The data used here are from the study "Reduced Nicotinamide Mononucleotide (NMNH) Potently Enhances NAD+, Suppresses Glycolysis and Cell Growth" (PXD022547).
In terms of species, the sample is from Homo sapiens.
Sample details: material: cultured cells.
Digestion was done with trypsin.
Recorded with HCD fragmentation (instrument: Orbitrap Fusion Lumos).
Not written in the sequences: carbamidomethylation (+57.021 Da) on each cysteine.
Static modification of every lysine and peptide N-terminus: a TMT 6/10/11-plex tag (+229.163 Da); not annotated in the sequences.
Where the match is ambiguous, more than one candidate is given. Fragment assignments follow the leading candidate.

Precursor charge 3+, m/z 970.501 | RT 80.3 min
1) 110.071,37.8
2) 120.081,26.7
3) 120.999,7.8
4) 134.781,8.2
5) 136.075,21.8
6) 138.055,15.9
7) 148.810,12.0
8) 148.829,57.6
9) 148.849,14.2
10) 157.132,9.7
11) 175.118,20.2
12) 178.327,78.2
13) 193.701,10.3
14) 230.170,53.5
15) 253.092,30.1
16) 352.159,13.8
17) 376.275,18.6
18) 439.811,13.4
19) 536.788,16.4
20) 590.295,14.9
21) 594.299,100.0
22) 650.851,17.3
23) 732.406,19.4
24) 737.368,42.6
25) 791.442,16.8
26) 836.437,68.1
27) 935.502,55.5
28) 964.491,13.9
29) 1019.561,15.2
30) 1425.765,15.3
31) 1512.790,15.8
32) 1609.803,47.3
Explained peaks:
110.071  immonium H
120.081  immonium F
136.075  immonium Y
175.118  y1
230.170  intact tag
253.092  internal HD
352.159  internal VHD
536.788  b8 2+
590.295  b4
594.299  b9 2+
650.851  b10 2+
737.368  b5
791.442  y7
836.437  b6
935.502  b7
964.491  precursor-H2O 3+
1019.561  y9
1425.765  y13
1512.790  y14
1609.803  y15
Proposed peptide: TDGSFVVHDIPSGSYVVEVVSPAYR (0.99)
Modifications: only the fixed ones | Share of listed intensity explained: 71% | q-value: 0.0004 | Source protein: Endoplasmic reticulum membrane protein complex subunit 7 (EMC7, Q9NPA0) | Location: 80-104 | Species: Homo sapiens